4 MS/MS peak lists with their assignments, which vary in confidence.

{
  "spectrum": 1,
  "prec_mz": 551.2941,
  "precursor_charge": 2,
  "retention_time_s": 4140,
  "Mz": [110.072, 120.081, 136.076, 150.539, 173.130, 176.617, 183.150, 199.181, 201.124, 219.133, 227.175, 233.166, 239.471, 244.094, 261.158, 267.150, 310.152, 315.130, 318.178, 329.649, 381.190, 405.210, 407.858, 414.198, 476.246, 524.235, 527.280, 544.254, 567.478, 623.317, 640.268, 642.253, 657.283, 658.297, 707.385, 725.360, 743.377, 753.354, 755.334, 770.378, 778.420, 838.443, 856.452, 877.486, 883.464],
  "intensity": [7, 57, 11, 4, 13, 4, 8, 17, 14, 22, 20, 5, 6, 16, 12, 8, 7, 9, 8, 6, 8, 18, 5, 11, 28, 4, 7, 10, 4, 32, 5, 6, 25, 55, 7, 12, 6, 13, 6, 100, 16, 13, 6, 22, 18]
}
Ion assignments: 219.13 y2 | 244.09 b2 | 315.13 b3 | 414.20 b4 | 657.28 b6 | 770.38 b7 | 883.46 b8 | 201.12 y2-H2O | 640.27 b6-NH3 | 753.35 b7-NH3
Candidate peptides:
#1 DQAVENILLS (high, 99%)
Calculated monoisotopic mass: 1100.5714 Da
Precursor mass error: +2.1 ppm
Intensity explained: 34%
Protein's organism: Mus musculus
Peptide ends: one end was not made by the enzyme

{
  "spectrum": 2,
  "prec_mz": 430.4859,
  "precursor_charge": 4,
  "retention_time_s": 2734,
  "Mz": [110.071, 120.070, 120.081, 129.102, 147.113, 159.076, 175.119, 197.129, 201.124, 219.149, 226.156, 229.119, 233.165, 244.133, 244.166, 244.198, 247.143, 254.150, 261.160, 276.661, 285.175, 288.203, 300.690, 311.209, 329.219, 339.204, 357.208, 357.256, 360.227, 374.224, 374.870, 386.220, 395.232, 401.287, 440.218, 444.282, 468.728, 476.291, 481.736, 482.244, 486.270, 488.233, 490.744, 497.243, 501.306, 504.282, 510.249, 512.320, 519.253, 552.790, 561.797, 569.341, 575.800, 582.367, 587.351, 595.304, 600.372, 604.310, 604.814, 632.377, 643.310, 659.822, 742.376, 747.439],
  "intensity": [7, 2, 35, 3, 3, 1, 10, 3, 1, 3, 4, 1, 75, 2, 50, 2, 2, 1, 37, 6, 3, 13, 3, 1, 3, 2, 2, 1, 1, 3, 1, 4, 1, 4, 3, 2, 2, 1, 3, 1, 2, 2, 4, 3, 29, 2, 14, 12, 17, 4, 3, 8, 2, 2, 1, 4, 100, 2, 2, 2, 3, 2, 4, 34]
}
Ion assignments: 175.12 y1 | 288.20 y2 | 401.29 y3 | 512.32 y4 | 569.34 y5 | 285.18 y5++ | 643.31 b5 | 742.38 b6 | 440.22 b7++ | 490.74 b8++ | 519.25 b9++ | 575.80 b10++ | 604.31 b11++ | 659.82 b12++ | 276.66 y5-NH3++ | 497.24 b4-NH3 | 481.74 b8-H2O++ | 510.25 b9-H2O++ | 595.30 b11-H2O++ | 395.23 LGE(-18.01)L internal | 110.07 imm. H | 604.81 b11++ M+1
Candidate peptides:
#1 LRDEEVHTGLGE(-18.01)LLR (medium, 80%)
#2 LRDEEVHT(-18.01)GLGELLR (very low, 10%)
Protein's organism: Mus musculus

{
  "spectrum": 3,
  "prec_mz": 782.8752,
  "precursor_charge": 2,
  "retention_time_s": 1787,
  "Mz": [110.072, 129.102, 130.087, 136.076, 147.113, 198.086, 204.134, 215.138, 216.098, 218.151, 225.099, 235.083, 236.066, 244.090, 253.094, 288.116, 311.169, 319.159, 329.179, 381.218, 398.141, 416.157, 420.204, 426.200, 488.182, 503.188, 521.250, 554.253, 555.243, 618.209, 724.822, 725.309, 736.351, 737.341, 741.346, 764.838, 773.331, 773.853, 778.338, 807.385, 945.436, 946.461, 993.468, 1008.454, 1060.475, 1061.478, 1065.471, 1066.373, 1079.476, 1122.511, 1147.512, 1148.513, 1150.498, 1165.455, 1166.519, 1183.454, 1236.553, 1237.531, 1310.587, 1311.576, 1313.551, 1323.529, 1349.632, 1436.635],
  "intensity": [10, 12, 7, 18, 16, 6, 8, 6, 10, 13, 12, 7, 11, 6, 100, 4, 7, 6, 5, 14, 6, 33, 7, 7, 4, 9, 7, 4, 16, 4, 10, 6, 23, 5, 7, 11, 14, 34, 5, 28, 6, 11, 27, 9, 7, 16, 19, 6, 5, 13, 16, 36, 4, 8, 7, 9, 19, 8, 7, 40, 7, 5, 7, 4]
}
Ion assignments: 147.11 y1 | 204.13 y2 | 319.16 y3 | 420.20 y4 | 521.25 y5 | 736.35 y7 | 807.39 y8 | 993.47 y9 | 1122.51 y10 | 1236.55 y11 | 1349.63 y12 | 216.10 b2 | 329.18 b3 | 129.10 y1-H2O | 130.09 y1-NH3 | 198.09 b2-H2O | 311.17 b3-H2O | 426.20 b4-NH3 | 554.25 b5-H2O | 555.24 b5-NH3 | 773.85 prec-H2O++
Candidate peptides:
#1 QSINEWASQTTDGK (fairly high, 90%)
Calculated monoisotopic mass: 1563.7165 Da
Precursor mass error: +12.3 ppm
Intensity explained: 33%
Protein's organism: Mus musculus
Peptide ends: one end was not made by the enzyme

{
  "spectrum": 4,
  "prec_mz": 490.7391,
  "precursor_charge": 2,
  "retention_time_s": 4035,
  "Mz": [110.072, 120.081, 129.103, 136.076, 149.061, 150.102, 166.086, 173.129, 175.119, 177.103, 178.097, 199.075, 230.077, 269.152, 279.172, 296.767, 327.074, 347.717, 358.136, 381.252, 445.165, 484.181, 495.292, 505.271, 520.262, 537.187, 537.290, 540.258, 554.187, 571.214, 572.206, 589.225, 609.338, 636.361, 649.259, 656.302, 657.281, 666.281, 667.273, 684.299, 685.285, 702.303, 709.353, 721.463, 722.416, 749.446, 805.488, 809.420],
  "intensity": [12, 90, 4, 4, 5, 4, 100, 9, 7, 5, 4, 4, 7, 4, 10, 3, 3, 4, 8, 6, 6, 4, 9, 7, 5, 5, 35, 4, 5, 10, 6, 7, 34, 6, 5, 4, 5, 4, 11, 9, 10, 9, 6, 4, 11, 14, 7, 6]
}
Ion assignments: 166.09 y1 | 279.17 y2 | 230.08 b2 | 358.14 b3 | 445.17 b4 | 589.23 b6 | 702.30 b7 | 484.18 b5-H2O | 571.21 b6-H2O | 572.21 b6-NH3 | 684.30 b7-H2O | 685.29 b7-NH3 | 120.08 imm. F
Candidate peptides:
#1 DNQSGSLLF (high, 99%)
Calculated monoisotopic mass: 979.4611 Da
Precursor mass error: +2.6 ppm
Intensity explained: 51%
Protein's organism: Mus musculus
Peptide ends: one end was not made by the enzyme

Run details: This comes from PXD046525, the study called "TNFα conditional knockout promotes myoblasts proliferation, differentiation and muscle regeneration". The sample analysed here came from Mus musculus. Sample conditions: material: primary myoblasts; genotype: floxed control (Tnf flox); time: 2 days differentiation; extract: nuclear protein fraction. Protein digestion was performed with trypsin. Fragmentation was carried out by HCD, with Orbitrap Exploris 480 as the instrument.